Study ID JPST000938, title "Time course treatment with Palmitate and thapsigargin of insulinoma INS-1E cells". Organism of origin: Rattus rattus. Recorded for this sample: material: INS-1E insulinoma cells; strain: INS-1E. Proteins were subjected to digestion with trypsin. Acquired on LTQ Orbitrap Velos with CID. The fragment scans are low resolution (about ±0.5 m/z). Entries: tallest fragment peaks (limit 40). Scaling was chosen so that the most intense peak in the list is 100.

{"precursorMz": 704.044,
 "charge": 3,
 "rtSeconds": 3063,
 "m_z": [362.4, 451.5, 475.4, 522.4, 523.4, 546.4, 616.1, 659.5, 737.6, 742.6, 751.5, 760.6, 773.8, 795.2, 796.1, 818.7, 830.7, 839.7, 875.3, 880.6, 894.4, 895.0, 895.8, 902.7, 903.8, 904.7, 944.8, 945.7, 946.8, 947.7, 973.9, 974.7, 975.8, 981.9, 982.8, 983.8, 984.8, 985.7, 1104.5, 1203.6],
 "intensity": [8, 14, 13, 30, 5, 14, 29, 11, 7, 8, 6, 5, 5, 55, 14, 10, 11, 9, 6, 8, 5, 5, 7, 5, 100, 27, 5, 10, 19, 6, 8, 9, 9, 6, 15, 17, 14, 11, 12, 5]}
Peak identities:
  451.5 y1
  522.4 y2
  751.5 y4
  880.6 y5
  1104.5 y7
  1203.6 y8
  818.7 y12^2+
  875.3 y13^2+
  362.4 b1
  475.4 b2
  546.4 b3
  659.5 b4
  760.6 b5
  616.1 b9^2+
  737.6 b11^2+
  795.2 b12^2+
  830.7 b13^2+
  742.6 b5-H2O
  523.4 y2 iso1
Sequences that fit:
1. (itraq8)-GLAITFVSDENDAK(itraq8) plus a sodium ion in place of a proton (+21.982 Da), site not determined (confidence 90%)
Source protein: Spliceosome RNA helicase Ddx39b (Ddx39b, Q63413)
Location: 385-398